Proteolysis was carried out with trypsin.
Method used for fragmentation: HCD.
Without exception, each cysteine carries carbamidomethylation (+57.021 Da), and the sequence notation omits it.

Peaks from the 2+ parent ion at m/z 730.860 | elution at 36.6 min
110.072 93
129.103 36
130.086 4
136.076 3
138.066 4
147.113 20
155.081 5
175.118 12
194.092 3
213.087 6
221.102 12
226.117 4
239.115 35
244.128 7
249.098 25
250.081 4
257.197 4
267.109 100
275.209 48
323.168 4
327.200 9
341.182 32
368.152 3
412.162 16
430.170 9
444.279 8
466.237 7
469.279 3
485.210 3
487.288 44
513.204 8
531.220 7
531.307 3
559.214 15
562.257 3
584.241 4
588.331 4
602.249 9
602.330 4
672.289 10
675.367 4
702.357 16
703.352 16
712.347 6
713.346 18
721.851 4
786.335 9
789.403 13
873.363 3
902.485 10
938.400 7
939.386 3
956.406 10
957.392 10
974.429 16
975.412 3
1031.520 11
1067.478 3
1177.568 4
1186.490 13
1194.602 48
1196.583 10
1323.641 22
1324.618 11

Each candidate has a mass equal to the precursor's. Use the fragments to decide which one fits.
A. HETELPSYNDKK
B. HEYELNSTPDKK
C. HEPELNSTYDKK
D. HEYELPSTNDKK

B fits best.

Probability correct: 90%
Annotated peaks:
m/z 267.11: b2
m/z 110.07: imm(H)
m/z 1194.60: y10
m/z 275.21: y2
m/z 487.29: y4
m/z 129.10: y1-H2O
m/z 239.12: a2
m/z 341.18: internal-PDK
m/z 249.10: b2-H2O
m/z 1323.64: y11
m/z 147.11: y1
m/z 412.16: b3-H2O
m/z 974.43: b8
m/z 559.21: b4
m/z 1186.49: b10
m/z 789.40: y7
m/z 1031.52: y9
m/z 956.41: b8-H2O
m/z 957.39: b8-NH3
m/z 902.49: y8
m/z 672.29: b5
m/z 430.17: b3
m/z 786.34: b6
m/z 531.22: a4
m/z 244.13: internal-DK
m/z 213.09: internal-PD
m/z 588.33: y5
m/z 675.37: y6
m/z 257.20: y2-H2O
m/z 721.85: parent-H2O++
m/z 130.09: y1-NH3
m/z 1177.57: y10-NH3
m/z 873.36: b7
m/z 469.28: y4-H2O
m/z 136.08: imm(Y)